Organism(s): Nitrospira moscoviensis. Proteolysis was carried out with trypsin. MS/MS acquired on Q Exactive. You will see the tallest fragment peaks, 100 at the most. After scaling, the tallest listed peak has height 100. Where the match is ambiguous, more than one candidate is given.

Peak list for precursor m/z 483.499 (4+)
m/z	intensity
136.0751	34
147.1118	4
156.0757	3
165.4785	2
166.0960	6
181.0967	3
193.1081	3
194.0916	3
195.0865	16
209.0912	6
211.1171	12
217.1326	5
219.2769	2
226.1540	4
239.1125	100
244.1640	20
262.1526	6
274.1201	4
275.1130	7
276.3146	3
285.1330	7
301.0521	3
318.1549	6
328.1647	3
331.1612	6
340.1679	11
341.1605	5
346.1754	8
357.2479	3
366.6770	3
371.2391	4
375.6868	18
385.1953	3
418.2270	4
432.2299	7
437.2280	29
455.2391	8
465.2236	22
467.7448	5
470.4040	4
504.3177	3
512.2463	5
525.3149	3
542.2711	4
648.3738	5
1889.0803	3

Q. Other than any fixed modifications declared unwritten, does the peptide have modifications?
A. The answer is no.

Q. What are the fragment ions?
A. y1 +K 147.1118, y2 +P 244.1640, y3 +L 357.2479, y4 +F 504.3177, y6 +GS 648.3738, b2 +HT 239.1125, b5 +GVF 542.2711, b6^2+ +H 340.1679, b7^2+ +A 375.6868, b8^2+ +I 432.2299, b9^2+ +A 467.7448, y2-H2O 226.1540, b6-H2O^2+ 331.1612, b7-H2O^2+ 366.6770, a2 211.1171, internal FH 285.1330, internal VFHA 455.2391, Y immonium 136.0751

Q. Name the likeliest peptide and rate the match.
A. {"HTGVFHAIAEGYGSFLPK": 0.99}

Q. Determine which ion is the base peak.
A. The annotation at m/z 239.1125 is b2, which stands for the first 2 residues (HT), charge 1+.

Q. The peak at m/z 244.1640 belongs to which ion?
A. At m/z 244.1640 the ion is y2, which denotes the last 2 residues (PK), charge 1+.

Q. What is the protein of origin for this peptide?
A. DNA mismatch repair protein MutL (mutL, A0A0K2GGW3), residues 266 to 283.

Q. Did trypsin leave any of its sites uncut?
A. No, none.